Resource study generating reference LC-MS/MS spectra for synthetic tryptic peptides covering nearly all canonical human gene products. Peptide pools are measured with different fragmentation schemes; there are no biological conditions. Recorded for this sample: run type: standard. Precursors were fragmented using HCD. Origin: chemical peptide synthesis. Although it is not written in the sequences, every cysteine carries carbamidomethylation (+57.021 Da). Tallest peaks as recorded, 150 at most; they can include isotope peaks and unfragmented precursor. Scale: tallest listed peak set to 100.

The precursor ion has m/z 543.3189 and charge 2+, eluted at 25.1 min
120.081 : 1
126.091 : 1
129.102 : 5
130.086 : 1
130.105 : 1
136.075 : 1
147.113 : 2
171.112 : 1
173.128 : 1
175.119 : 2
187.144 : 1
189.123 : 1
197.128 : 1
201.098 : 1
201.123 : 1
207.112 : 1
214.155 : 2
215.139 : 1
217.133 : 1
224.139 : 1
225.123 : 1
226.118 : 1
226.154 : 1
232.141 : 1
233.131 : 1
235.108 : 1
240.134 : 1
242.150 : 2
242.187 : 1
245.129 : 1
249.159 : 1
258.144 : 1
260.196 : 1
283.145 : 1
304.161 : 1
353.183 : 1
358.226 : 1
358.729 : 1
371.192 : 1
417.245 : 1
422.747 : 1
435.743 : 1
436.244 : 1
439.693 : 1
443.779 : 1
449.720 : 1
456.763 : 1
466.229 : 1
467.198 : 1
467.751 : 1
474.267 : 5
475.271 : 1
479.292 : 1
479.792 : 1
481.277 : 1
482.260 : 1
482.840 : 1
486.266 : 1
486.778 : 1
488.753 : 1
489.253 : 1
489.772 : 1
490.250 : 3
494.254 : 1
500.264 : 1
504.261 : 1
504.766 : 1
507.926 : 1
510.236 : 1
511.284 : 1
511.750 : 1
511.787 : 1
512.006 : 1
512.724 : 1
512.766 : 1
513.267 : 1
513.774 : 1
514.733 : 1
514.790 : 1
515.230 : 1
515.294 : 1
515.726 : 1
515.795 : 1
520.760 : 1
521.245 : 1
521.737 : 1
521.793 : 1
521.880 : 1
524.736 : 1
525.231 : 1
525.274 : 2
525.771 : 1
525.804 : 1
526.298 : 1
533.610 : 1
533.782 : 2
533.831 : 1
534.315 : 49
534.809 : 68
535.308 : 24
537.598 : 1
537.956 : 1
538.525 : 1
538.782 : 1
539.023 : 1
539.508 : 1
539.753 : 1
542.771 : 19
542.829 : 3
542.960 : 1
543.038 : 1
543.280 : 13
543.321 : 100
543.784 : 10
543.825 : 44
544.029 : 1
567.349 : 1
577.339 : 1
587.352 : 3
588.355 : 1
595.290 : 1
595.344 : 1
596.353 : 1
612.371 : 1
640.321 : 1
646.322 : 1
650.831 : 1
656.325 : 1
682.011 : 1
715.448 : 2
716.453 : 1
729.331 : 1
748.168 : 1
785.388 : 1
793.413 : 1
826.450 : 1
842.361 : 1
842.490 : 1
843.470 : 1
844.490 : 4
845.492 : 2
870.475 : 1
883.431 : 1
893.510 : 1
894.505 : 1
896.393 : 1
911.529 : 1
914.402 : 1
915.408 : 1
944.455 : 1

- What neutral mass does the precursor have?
  It comes to 1084.623 Da, via (m/z − 1.00728) × 2.

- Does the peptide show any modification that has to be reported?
  Nope.

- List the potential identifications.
  QLEKLGIER
Est. probability: 99%

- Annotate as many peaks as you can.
  parent++ at 543.321; parent-NH3++ at 534.809; parent-H2O++ at 534.315; parent++ isotope at 543.825; parent-NH3++ isotope at 535.308; y4 at 474.267; y7 at 844.490; y5 at 587.352; y6 at 715.448; y1 at 175.119; b2 at 242.150; a2 at 214.155; y7 isotope at 845.492; b5-NH3 at 595.344; b3 at 371.192; int EK-H2O at 240.134; y6++ at 358.226; y5 isotope at 588.355; b2-H2O at 224.139; y8++ at 479.292; y2 at 304.161; y4 isotope at 475.271; y7++ at 422.747; b5 at 612.371; b3-H2O at 353.183; b4-NH3 at 482.260; int KL at 242.187; b2-NH3 at 225.123; y8++ isotope at 479.792; int EK at 258.144; int LG at 171.112; b4-H2O at 481.277; y6 isotope at 716.453; y6++ isotope at 358.729; y3 at 417.245; b8-H2O at 893.510; b5-NH3 isotope at 596.353; b8 at 911.529

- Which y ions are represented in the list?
  y1, y2, y3, y4, y5, y6, y7 and y8.

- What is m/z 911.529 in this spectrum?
  The ion b8 accounts for m/z 911.529: the first 8 residues (QLEKLGIE), charge 1+.

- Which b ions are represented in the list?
  b2, b3, b5 and b8.

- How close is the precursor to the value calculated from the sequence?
  The deviation from the calculated m/z of 543.3193 is -0.7 ppm.